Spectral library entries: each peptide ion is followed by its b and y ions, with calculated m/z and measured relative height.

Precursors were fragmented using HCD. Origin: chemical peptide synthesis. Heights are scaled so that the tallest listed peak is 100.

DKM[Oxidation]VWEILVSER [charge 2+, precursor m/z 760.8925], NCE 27
175.119=12.5 <y1>; 244.129=70.8 <b2>; 304.162=4.2 <y2>; 391.194=33.3 <y3>; 490.233=54.2 <b4>; 603.346=41.7 <y5>
639.332=8.3 <y10 2+>; 676.312=20.8 <b5>; 703.379=33.3 <y11 2+>; 716.430=41.7 <y6>; 805.355=8.3 <b6>; 845.473=58.3 <y7>
918.439=8.3 <b7>; 1031.552=100.0 <y8>; 1130.620=54.2 <y9>; 1277.656=16.7 <y10>

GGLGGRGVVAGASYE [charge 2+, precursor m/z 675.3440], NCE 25
148.060=21.0 <y1>; 228.134=4.0 <b3>; 285.156=2.0 <b4>; 311.124=100.0 <y2>; 398.156=32.0 <y3>; 412.741=3.0 <b10 2+>
441.251=7.0 <b11 2+>; 469.193=5.0 <y4>; 476.770=20.0 <b12 2+>; 498.278=5.0 <b6>; 520.286=28.0 <b13 2+>; 526.214=12.0 <y5>
561.781=2.0 <y12 2+>; 597.251=18.0 <y6>; 601.817=7.0 <b14 2+>; 618.323=1.0 <y13 2+>; 654.368=15.0 <b8>; 696.320=6.0 <y7>
753.437=29.0 <b9>; 824.474=22.0 <b10>; 881.495=7.0 <b11>; 952.532=33.0 <b12>; 1039.564=39.0 <b13>; 1065.532=1.0 <y11>
1122.554=3.0 <y12>; 1202.628=5.0 <b14>

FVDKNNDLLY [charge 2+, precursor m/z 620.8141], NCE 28
182.081=92.0 <y1>; 247.144=28.0 <b2>; 295.165=73.0 <y2>; 362.171=5.0 <b3>; 417.193=87.0 <b7 2+>; 473.735=30.0 <b8 2+>
490.266=3.0 <b4>; 530.277=3.0 <b9 2+>; 604.309=4.0 <b5>; 718.352=4.0 <b6>; 833.379=66.0 <b7>; 879.457=2.0 <y7>
946.463=100.0 <b8>; 994.484=20.0 <y8>; 1059.547=21.0 <b9>; 1093.552=2.0 <y9>

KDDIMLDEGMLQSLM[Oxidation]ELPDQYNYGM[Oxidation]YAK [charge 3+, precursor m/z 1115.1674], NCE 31
147.113=15.0 <y1>; 218.150=7.0 <y2>; 244.129=6.0 <b2>; 359.156=6.0 <b3>; 381.213=14.0 <y3>; 472.240=22.0 <b4>
585.270=36.0 <y5>; 603.281=23.0 <b5>; 683.293=27.0 <y11 2+>; 716.365=32.0 <b6>; 748.333=14.0 <y6>; 831.392=14.0 <b7>
862.376=32.0 <y7>; 960.434=15.0 <b8>; 1017.456=18.0 <b9>; 1025.440=16.0 <y8>; 1148.496=27.0 <b10>; 1153.498=9.0 <y9>
1261.580=16.0 <b11>; 1268.525=7.0 <y10>; 1365.578=100.0 <y11>; 1478.662=7.0 <y12>

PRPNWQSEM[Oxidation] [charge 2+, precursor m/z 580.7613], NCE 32
166.053=100.0 <y1>; 254.161=59.0 <b2>; 295.096=9.0 <y2>; 326.172=5.0 <b5 2+>; 382.128=12.0 <y3>; 390.201=8.0 <b6 2+>
433.717=5.0 <b7 2+>; 465.257=21.0 <b4>; 498.238=4.0 <b8 2+>; 510.186=2.0 <y4>; 651.336=24.0 <b5>; 696.266=2.0 <y5>
779.395=57.0 <b6>; 866.427=22.0 <b7>; 907.361=6.0 <y7>; 995.469=39.0 <b8>; 1063.463=2.0 <y8>

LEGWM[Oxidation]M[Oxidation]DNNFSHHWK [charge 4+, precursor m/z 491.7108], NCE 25
147.113=5.0 <y1>; 243.134=45.0 <b2>; 300.155=4.0 <b3>; 333.192=16.0 <y2>; 347.675=4.0 <y5 2+>; 421.209=8.0 <y6 2+>
444.524=11.0 <y10 3+>; 470.251=15.0 <y3>; 478.230=16.0 <y7 2+>; 486.235=4.0 <b4>; 493.536=21.0 <y11 3+>; 535.252=51.0 <y8 2+>
555.563=20.0 <y12 3+>; 574.570=54.0 <y13 3+>; 592.765=84.0 <y9 2+>; 607.310=10.0 <y4>; 617.584=10.0 <y14 3+>; 633.270=23.0 <b5>
666.283=100.0 <y10 2+>; 694.342=17.0 <y5>; 739.801=54.0 <y11 2+>; 841.410=4.0 <y6>

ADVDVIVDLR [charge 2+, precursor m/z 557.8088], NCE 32
175.119=16.0 <y1>; 187.071=23.0 <b2>; 286.140=18.0 <b3>; 288.203=81.0 <y2>; 401.167=38.0 <b4>; 403.230=13.0 <y3>
500.235=15.0 <b5>; 502.298=40.0 <y4>; 615.382=100.0 <y5>; 714.451=51.0 <y6>; 829.478=97.0 <y7>; 928.546=21.0 <y8>
1043.573=3.0 <y9>

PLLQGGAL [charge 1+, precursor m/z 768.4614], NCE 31
132.102=6.0 <y1>; 211.144=100.0 <b2>; 317.182=8.0 <y4>; 324.228=63.0 <b3>; 445.241=43.0 <y5>; 452.287=59.0 <b4>
509.308=25.0 <b5>; 558.325=24.0 <y6>; 566.330=11.0 <b6>; 637.367=33.0 <b7>; 671.409=8.0 <y7>

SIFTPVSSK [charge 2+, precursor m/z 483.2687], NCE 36
147.113=7.0 <y1>; 201.123=21.0 <b2>; 234.145=9.0 <y2>; 259.153=6.0 <y5 2+>; 321.177=55.0 <y3>; 348.192=3.0 <b3>
420.245=7.0 <y4>; 517.298=100.0 <y5>; 618.346=20.0 <y6>; 765.414=34.0 <y7>

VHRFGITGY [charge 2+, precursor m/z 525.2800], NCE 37
182.081=100.0 <y1>; 237.135=31.0 <b2>; 239.103=65.0 <y2>; 299.166=21.0 <b5 2+>; 340.150=15.0 <y3>; 355.708=11.0 <b6 2+>
393.236=21.0 <b3>; 406.232=6.0 <b7 2+>; 434.743=7.0 <b8 2+>; 453.234=1.0 <y4>; 475.746=25.0 <y8 2+>; 540.304=5.0 <b4>
597.326=56.0 <b5>; 657.324=1.0 <y6>; 710.410=45.0 <b6>; 811.457=7.0 <b7>; 813.425=52.0 <y7>; 868.479=16.0 <b8>
950.484=20.0 <y8>